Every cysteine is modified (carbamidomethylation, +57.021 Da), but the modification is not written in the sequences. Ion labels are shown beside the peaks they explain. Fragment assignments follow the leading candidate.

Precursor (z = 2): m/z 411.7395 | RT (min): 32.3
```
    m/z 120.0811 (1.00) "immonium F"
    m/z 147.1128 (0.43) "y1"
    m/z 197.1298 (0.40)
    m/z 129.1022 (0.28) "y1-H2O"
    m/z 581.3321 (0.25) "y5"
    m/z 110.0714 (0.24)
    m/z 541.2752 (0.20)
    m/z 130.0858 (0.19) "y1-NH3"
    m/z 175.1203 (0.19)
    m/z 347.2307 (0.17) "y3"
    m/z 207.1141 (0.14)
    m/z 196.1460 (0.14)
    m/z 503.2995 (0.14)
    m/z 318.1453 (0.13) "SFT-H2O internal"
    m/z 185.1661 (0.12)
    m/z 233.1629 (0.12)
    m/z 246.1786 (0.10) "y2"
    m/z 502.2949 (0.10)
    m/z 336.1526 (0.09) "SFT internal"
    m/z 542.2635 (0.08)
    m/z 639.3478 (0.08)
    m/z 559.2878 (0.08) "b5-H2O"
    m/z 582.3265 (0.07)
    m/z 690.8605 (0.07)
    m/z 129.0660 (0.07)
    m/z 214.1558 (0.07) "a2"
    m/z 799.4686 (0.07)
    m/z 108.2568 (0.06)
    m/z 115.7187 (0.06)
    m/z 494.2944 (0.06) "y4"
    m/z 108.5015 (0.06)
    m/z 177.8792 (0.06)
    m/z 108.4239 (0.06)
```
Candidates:
- QLSFTVK (prob. 99%)
PTMs: none | Chemical formula: C38H63N9O11 | Calculated mass: 821.4647 Da | Precursor neutral mass: 821.464 Da

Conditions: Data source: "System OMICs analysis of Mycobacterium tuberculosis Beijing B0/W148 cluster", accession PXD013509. The biological material was derived from Mycobacterium tuberculosis. Enzyme: trypsin. The data come from Q Exactive.